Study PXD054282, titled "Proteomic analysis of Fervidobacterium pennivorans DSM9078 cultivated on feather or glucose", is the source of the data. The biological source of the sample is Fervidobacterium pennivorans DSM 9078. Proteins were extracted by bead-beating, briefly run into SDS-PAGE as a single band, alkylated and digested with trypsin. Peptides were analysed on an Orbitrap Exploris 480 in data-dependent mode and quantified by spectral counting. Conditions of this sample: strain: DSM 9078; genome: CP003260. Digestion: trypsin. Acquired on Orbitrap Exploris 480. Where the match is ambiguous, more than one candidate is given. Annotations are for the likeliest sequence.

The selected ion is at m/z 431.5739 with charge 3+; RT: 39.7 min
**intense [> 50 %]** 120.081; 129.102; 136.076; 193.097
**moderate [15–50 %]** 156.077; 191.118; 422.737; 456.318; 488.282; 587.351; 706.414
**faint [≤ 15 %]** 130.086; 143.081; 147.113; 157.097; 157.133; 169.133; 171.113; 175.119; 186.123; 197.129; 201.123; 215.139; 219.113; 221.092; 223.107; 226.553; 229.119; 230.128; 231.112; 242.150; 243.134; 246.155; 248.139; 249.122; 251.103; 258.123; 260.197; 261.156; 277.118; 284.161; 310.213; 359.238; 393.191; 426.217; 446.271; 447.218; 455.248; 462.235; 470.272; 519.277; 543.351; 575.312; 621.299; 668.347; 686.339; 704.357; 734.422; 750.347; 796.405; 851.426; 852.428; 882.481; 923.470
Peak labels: 143.08 is b2, 156.08 is y1, 455.25 is y7^2+, 519.28 is y9^2+, 668.35 is y5, 796.41 is y6
Sequences that fit:
1. AALGAIQNRLEH	fairly confident
Modified residues: none
Calculated monoisotopic mass: 1291.6997 Da
Mass error: +0.1 ppm
Explained intensity: 6%
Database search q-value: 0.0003
Species: Fervidobacterium pennivorans
Order not shown by the fragments: G4-A5, N8-E11